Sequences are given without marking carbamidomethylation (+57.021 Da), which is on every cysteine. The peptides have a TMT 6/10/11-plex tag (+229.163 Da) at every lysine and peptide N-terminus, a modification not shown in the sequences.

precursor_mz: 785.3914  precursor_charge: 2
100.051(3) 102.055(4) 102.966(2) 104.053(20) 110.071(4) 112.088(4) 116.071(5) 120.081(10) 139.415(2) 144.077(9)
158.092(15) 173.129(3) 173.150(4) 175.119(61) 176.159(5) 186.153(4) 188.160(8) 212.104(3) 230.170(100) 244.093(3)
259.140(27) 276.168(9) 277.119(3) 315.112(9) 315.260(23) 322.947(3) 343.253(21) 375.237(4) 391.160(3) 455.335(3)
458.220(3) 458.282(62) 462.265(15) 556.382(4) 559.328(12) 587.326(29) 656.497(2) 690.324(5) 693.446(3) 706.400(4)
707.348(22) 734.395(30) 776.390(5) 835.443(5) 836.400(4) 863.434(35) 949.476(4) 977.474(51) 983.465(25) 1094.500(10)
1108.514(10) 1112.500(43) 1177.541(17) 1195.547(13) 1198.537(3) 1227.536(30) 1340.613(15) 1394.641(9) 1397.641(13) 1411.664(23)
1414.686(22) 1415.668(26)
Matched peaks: 175.119 (y1 +R), 276.168 (y2 +T), 375.237 (y3 +V), 462.265 (y4 +S), 707.348 (y6 +NM), 836.400 (y7 +E), 983.465 (y8 +F), 1112.500 (y9 +E), 1227.536 (y10 +D), 343.253 (b1 +L), 458.282 (b2 +D), 587.326 (b3 +E), 734.395 (b4 +F), 863.434 (b5 +E), 977.474 (b6 +N), 1108.514 (b7 +M), 1195.547 (b8 +S), 158.092 (y1-NH3), 259.140 (y2-NH3), 690.324 (y6-NH3), 1094.500 (y9-H2O), 1177.541 (b8-H2O), 315.260 (a1), 559.328 (a3), 706.400 (a4), 835.443 (a5), 776.390 (prec-H2O 2+), 244.093 (internal-EN), 277.119 (internal-EF), 391.160 (internal-FEN), 102.055 (immonium E), 104.053 (immonium M), 112.088 (immonium R-NH3), 120.081 (immonium F), 230.170 (tag ion)
Sequences that fit:
- LDEFENMSVTR	0.99
Elemental formula: C64[13C]4H109N16[15N]O23S
Calculated monoisotopic mass: 1568.7707 Da
Mass error: -1.6 ppm
Intensity explained: 79%
Bonds covered: 10 of 10
From protein: Serine/threonine-protein kinase PAK 4 (PAK4, O96013)
Residues: 86-96
Precursor neutral mass: 1568.768 Da
Peptide ends: one end was not made by the enzyme
Residues whose order the peaks leave open: none

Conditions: Organism(s): Homo sapiens. Sample details: material: lysate mix of HEK293, K-562, HepG2 cells and placenta; method: kinobeads pull-down, TMT labelled. The enzyme used for digestion was trypsin.